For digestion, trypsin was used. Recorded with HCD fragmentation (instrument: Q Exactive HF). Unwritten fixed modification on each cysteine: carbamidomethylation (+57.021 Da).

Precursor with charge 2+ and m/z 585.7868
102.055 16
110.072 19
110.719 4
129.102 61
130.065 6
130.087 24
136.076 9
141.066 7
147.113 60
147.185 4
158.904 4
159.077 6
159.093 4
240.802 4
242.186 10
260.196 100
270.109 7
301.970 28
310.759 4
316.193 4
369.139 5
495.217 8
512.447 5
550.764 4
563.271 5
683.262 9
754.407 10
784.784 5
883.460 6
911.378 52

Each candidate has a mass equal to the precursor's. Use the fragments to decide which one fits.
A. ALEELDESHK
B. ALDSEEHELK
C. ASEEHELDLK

The answer is C. Matched b and y ions by option: 1 for A, 3 for B and 7 for C.

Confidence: 0.99
Peak identities:
147.113 → y1
260.196 → y2
754.407 → y6
883.460 → y7
159.077 → b2
683.262 → b6
911.378 → b8
129.102 → y1-18
130.087 → y1-17
242.186 → y2-18
141.066 → b2-18
270.109 → b3-18
495.217 → int HELD
102.055 → immonium E
110.072 → immonium H